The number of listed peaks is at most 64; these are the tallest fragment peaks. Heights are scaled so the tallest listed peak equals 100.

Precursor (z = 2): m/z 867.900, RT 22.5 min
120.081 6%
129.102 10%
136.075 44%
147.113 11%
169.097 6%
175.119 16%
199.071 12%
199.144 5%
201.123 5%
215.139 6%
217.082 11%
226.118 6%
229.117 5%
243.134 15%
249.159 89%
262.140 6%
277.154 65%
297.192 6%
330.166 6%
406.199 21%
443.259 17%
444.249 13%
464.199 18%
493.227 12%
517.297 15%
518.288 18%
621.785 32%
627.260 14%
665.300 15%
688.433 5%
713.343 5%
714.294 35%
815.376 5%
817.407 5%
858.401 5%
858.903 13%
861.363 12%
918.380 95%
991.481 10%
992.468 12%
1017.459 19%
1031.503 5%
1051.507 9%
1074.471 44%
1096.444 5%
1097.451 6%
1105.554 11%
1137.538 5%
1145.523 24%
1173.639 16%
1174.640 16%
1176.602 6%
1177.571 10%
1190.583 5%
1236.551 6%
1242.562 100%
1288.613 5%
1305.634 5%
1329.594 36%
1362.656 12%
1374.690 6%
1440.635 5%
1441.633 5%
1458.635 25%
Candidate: YLESPAGVGFSYSDDK, 0.99
Modifications: none
Chemical formula: C78H111N17O28
From protein: Lysosomal protective protein (CTSA, P10619)
Observed mass: 1733.785 Da
Interpreted peaks: [(120.081, "Imm-F"), (129.102, "y1-18"), (136.075, "Imm-Y"), (147.113, "y1"), (169.097, "internal PA"), (199.071, "internal ES-18"), (215.139, "internal LE-28"), (217.082, "internal ES"), (226.118, "internal PAG"), (243.134, "internal LE"), (249.159, "a2"), (262.140, "y2"), (277.154, "b2"), (330.166, "internal LES"), (406.199, "b3"), (464.199, "y4"), (493.227, "b4"), (621.785, "y12^2+"), (627.260, "y5"), (665.300, "y13^2+"), (714.294, "y6"), (817.407, "b8"), (861.363, "y7"), (918.380, "y8"), (1017.459, "y9"), (1074.471, "y10"), (1242.562, "y12"), (1329.594, "y13"), (1440.635, "y14-18"), (1441.633, "y14-18 isotope"), (1458.635, "y14")]

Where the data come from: The sample comes from Homo sapiens. Experimental condition: run type: fraction series; strain: HEK293; material: cells; fraction: 05. Fragment ions were generated by HCD.